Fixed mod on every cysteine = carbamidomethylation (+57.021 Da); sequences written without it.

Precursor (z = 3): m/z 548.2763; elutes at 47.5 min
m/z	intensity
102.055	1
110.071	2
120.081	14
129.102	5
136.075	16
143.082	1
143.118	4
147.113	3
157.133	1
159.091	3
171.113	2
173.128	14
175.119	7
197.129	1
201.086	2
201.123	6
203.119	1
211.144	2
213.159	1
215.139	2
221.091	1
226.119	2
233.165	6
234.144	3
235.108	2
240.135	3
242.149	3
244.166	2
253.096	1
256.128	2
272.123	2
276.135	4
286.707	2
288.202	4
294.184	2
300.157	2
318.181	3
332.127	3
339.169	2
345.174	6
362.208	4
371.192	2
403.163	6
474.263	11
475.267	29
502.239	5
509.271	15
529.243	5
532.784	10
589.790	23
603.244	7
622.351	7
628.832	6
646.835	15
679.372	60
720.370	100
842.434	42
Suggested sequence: VAAEMAEVYGLFQSK
How sure: very strong
Close rivals: none found
Molecular formula: C74H115N17O23S
Calculated monoisotopic mass: 1641.8072 Da
Precursor mass error: -0.1 ppm
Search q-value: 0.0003
Neutral mass: 1641.807 Da
Order not shown by the fragments: V1-A2, A6-V8
Assignments:
102.055	1	Imm-E
110.071	2	unassigned
120.081	14	Imm-F
129.102	5	y1-H2O
136.075	16	Imm-Y
143.082	1	unassigned
143.118	4	a2
147.113	3	y1
157.133	1	unassigned
159.091	3	unassigned
171.113	2	b2
173.128	14	unassigned
175.119	7	unassigned
197.129	1	unassigned
201.086	2	unassigned
201.123	6	unassigned
203.119	1	unassigned
211.144	2	unassigned
213.159	1	unassigned
215.139	2	unassigned
221.091	1	unassigned
226.119	2	unassigned
233.165	6	unassigned
234.144	3	y2
235.108	2	unassigned
240.135	3	unassigned
242.149	3	b3
244.166	2	unassigned
253.096	1	unassigned
256.128	2	unassigned
272.123	2	int(AAE)
276.135	4	unassigned
286.707	2	unassigned
288.202	4	unassigned
294.184	2	unassigned
300.157	2	int(AEV)
318.181	3	int(GLF)
332.127	3	int(AEM)
339.169	2	unassigned
345.174	6	y3-NH3
362.208	4	y3
371.192	2	b4
403.163	6	int(AAEM)
474.263	11	unassigned
475.267	29	unassigned
502.239	5	b5
509.271	15	y4
529.243	5	unassigned
532.784	10	unassigned
589.790	23	unassigned
603.244	7	unassigned
622.351	7	y5
628.832	6	unassigned
646.835	15	unassigned
679.372	60	y6
720.370	100	unassigned
842.434	42	y7

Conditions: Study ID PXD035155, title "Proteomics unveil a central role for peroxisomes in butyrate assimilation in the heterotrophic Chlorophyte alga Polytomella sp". The sample was prepared from Polytomella sp. SAG 198.80. Sample conditions: strain: SAG 198.80; material: cells; medium: HBP medium with butyrate (1 gC/L); time: exponential growth phase. The proteins underwent trypsin digestion. Analysis was carried out on Q Exactive HF.